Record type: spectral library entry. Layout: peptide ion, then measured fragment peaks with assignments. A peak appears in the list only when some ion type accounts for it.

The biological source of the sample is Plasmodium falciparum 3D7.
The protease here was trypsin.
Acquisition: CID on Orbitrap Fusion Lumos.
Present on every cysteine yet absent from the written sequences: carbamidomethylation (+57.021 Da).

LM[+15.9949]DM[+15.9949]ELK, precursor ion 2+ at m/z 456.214
147.11 [3] y1+ | 197.13 [3] b2-CH4SO+ | 242.19 [2] y2-H2O+ | 260.20 [16] y2+ | 261.13 [9] b2+ | 312.15 [1] b3-CH4SO+ |
367.67 [3] y6-CH4SO++ | 371.23 [1] y3-H2O+ | 376.15 [4] b3+ | 389.24 [1] y3+ | 399.67 [11] y6++ | 424.22 [100] parent-CH4SO++ |
523.19 [1] b4+ | 536.27 [7] y4+ | 587.30 [7] y5-CH4SO+ | 588.23 [4] b5-CH4SO+ | 651.30 [51] y5+ | 652.24 [12] b5+ |
701.32 [2] b6-CH4SO+ | 734.34 [4] y6-CH4SO+ | 765.32 [4] b6+ | 798.34 [14] y6+
Reliability: 99%